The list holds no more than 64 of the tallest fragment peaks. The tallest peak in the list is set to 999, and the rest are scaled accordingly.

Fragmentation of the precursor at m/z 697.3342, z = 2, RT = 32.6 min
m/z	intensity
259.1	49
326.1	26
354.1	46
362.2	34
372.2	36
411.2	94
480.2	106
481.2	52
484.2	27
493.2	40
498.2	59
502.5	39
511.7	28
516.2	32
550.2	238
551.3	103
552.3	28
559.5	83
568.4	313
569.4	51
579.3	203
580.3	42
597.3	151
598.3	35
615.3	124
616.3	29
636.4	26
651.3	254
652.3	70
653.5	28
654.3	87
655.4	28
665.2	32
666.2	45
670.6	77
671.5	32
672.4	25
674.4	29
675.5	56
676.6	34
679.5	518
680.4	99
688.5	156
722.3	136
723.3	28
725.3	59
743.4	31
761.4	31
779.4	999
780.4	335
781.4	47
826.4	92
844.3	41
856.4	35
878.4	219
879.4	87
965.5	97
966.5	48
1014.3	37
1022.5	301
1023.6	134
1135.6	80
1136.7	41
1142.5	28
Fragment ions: 362.2 (y(3) +QSK); 493.2 (y(4) +M); 550.2 (y(5) +G); 651.3 (y(6) +T); 722.3 (y(7) +A); 779.4 (y(8) +G); 878.4 (y(9) +V); 965.5 (y(10) +S); 1022.5 (y(11) +G); 511.7 (y(11)++); 1135.6 (y(12) +I); 568.4 (y(12)++); 259.1 (b(2) +EE); 372.2 (b(3) +I); 516.2 (b(5) +GS); 615.3 (b(6) +V); 743.4 (b(8) +GA); 844.3 (b(9) +T); 761.4 (y(8)-H2O); 559.5 (y(12)-H2O++); 354.1 (b(3)-H2O); 411.2 (b(4)-H2O); 498.2 (b(5)-H2O); 597.3 (b(6)-H2O); 654.3 (b(7)-H2O); 725.3 (b(8)-H2O); 826.4 (b(9)-H2O); 1142.5 (b(12)-H2O); 688.5 (parent-H2O++); 551.3 (y(5) isotope); 616.3 (b(6) isotope); 652.3 (y(6) isotope); 655.4 (b(7)-H2O isotope); 723.3 (y(7) isotope); 780.4 (y(8) isotope); 879.4 (y(9) isotope); 966.5 (y(10) isotope); 1023.6 (y(11) isotope); 1136.7 (y(12) isotope)
Proposed peptide: EEIGSVGATGMQSK
ID confidence: 99%
Modified residues: none; Elemental formula: C56H96N16O23S; Calculated mass: 1392.6555 Da; Cleavages seen: 10 of 13; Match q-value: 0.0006; Protein match: M18 family aminopeptidase (SAMN02745229_02352, A0A1M5ZKM1); Residues the ladder does not order: Q12-K14

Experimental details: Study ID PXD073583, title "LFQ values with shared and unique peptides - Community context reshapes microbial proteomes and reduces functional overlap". Cell pellets sonicated, proteins separated by SDS-PAGE with in-gel digestion, or S-Trap plus basic pH reversed-phase fractionation for pairwise pellets; supernatants enriched with StrataClean beads then gel. C18 nanoLC, CID data-dependent MS/MS on LTQ Orbitrap, Velos Pro or Elite. Experimental condition: medium: YCFA medium. Digested with trypsin. Peptides were fragmented with CID. Fragments were measured at unit resolution, so match them within 0.5 m/z.